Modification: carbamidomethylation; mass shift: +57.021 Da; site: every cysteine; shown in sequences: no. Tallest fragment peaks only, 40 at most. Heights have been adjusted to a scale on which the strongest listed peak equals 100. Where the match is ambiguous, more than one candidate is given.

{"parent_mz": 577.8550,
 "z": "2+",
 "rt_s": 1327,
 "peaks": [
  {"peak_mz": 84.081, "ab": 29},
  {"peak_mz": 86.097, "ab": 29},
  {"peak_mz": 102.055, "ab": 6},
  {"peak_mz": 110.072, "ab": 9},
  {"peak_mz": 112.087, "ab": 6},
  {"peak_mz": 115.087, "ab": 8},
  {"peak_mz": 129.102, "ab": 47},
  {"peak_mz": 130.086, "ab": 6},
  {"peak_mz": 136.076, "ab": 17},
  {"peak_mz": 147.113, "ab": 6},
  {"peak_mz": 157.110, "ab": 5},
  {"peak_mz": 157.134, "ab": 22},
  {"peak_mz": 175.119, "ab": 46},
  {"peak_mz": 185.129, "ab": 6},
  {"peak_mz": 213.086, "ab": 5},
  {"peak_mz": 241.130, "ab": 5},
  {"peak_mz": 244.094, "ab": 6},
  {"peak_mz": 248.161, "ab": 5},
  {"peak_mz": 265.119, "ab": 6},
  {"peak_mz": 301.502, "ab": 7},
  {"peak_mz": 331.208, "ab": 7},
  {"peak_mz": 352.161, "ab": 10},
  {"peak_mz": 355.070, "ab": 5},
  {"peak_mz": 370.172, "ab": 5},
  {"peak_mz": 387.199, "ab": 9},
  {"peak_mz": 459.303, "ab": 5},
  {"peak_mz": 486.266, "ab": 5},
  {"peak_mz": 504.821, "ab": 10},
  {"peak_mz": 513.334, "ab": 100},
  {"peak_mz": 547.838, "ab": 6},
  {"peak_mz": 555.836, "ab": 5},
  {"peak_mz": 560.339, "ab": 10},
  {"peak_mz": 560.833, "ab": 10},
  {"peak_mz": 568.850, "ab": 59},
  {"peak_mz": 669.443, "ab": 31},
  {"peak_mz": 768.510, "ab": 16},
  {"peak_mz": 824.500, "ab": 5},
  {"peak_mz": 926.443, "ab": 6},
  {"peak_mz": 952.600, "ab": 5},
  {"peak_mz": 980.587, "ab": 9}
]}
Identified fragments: 175.119 = y_1 +R, 331.208 = y_3 +GV, 459.303 = y_4 +K, 669.443 = y_6 +PI, 768.510 = y_7 +V, 513.334 = y_9²⁺ +TR, 387.199 = b_3 +ETR, 486.266 = b_4 +V, 824.500 = b_7 +PIK, 980.587 = b_9 +GV, 157.110 = y_1-H2O, 504.821 = y_9-NH3²⁺, 213.086 = b_2-H2O, 370.172 = b_3-NH3, 102.055 = a_1, 952.600 = a_9, 568.850 = precursor-H2O²⁺, 84.081 = immonium K-NH3, 86.097 = immonium L/I, 112.087 = immonium R-NH3
What it could be:
#1 ETRVPIKGVR - 99%
PTMs: none | Chemical formula: C50H91N17O14 | Calculated mass: 1153.6931 Da | Error: +2.0 ppm | Intensity explained: 66% | Protein match: Dihydrolipoamide acetyltransferase component of pyruvate dehydrogenase complex (OGH68_18975, A0ABY6I8K5) | Protein positions: 242-251 | Protein's organism: Streptomyces peucetius | Precursor neutral mass: 1153.695 Da | Order taken from the database: T2-R3, P5-I6, G8-V9

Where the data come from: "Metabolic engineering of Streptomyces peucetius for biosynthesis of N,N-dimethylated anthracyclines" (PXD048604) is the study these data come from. Species sampled: Streptomyces peucetius subsp. caesius. Proteins were cut into peptides with trypsin. MS2 spectra: HCD, acquired on Q Exactive HF.